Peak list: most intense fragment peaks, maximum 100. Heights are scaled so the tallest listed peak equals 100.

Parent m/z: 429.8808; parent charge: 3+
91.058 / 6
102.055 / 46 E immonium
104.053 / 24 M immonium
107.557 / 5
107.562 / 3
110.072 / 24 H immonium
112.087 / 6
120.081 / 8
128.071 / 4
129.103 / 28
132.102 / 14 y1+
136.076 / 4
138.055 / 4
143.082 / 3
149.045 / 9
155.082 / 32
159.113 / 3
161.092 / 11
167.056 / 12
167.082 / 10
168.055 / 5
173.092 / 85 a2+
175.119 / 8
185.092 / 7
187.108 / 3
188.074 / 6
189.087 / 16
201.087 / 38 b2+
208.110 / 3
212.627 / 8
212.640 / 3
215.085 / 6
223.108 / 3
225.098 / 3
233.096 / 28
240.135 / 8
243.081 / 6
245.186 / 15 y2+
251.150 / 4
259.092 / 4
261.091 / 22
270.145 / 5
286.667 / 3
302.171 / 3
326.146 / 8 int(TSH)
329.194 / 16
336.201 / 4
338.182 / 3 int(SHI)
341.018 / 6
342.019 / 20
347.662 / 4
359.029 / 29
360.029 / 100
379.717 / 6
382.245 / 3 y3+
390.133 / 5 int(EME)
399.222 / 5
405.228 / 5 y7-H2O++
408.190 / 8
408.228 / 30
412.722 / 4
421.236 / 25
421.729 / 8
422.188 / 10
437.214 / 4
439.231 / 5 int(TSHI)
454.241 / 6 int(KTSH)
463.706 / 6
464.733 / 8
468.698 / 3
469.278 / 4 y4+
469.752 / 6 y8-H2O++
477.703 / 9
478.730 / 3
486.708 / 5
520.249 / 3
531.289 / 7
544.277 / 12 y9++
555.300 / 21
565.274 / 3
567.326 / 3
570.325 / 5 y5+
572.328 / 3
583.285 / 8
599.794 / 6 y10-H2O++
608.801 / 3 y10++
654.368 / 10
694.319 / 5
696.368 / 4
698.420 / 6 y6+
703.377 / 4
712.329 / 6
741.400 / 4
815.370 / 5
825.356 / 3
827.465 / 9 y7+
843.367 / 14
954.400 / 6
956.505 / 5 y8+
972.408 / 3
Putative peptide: AEMEEKTSHIL [near certain, 99%]
Modified residues: none
Intensity explained: 32%
Bond coverage: 10 of 10
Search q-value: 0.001
Protein: Golgin subfamily B member 1 (GOLGB1, Q14789)
Position in protein: 372-382
Observed mass: 1286.621 Da
Order not fixed by the main ion series: none

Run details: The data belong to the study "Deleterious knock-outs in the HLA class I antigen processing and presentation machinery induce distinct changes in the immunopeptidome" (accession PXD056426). This sample is of Homo sapiens origin. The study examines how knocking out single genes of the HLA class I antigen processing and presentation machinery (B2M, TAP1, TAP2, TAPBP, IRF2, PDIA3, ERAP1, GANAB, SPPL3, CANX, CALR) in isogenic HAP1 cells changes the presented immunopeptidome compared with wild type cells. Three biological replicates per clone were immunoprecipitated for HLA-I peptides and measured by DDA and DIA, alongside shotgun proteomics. The sample: strain: HAP1; material: cultured cells; extract: HLA class I immunopeptides (W6/32 immunoprecipitation). Note that the peptides were measured with no protease digestion. Which instrument and fragmentation? Q Exactive HF and HCD.